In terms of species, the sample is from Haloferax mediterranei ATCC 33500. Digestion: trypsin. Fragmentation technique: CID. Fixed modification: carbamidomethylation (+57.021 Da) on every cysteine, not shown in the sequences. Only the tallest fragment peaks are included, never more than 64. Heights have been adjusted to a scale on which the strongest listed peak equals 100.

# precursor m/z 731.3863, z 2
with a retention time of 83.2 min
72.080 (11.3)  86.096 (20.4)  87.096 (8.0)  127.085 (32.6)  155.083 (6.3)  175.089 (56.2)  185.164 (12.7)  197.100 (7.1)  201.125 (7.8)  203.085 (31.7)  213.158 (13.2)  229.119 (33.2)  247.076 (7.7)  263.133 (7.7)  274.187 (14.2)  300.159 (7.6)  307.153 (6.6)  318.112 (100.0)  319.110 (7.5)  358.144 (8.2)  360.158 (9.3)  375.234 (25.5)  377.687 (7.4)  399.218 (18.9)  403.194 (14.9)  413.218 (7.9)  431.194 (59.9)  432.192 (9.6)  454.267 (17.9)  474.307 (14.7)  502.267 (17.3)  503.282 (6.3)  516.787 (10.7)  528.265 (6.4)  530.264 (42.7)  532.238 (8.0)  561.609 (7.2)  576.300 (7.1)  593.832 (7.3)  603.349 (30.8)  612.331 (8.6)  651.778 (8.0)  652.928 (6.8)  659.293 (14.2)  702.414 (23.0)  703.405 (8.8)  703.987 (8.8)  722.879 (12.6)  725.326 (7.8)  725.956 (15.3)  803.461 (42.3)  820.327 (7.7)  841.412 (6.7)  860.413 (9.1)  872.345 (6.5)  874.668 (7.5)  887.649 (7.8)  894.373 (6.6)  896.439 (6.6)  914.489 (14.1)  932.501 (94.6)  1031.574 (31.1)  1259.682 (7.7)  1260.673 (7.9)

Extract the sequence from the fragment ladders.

The precursor's neutral mass is 1460.758 Da, given m/z 731.3863 and charge 2+.

From a start of water plus a proton (19.018), the y ions read from the C-terminal end:
y2 274.187: +255.169 = a gap that could be R + V
y3 375.234: +101.047 = T
y4 474.307: +99.073 = V
y5 603.349: +129.042 = E
y6 702.414: +99.065 = V
y7 803.461: +101.047 = T
y8 932.501: +129.040 = E
y9 1031.574: +99.073 = V
y11 1259.682: +228.108 = a gap that could be D + L/I, or E + V, or M + P
From the final y ion to the whole peptide (MH+): 202.08 = a gap that could be A + M, or T + T

From the N-terminus, the b series, with one proton (1.007) as its origin:
b2 203.085: +202.078 = a gap that could be A + M, or D + S, or T + T
b3 318.112: +115.027 = D
b4 431.194: +113.082 = L/I
b5 530.264: +99.070 = V

So far the sequence reads (202.078 Da)DLVETVEVT(255.169 Da), with masses in place of the unread parts. Each L may be isoleucine.

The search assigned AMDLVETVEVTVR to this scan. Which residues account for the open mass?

AM weighs 202.078, for the gap of 202.078.
VR weighs 255.170, for the gap of 255.169.
Its calculated mass is 1460.754 Da, and the precursor gives 1460.758.

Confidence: 0.99
Peak labels: 72.080 = V immonium, 86.096 = L/I immonium, 175.089 = a2, 185.164 = LV-28 internal, 201.125 = TV internal, 203.085 = b2, 213.158 = LV internal, 229.119 = DL internal, 247.076 = MD internal, 274.187 = y2, 318.112 = b3, 360.158 = MDL internal, 375.234 = y3, 431.194 = b4, 474.307 = y4, 502.267 = a5, 530.264 = b5, 603.349 = y5, 702.414 = y6, 803.461 = y7, 841.412 = b8-18, 914.489 = y8-18, 932.501 = y8, 1031.574 = y9, 1259.682 = y11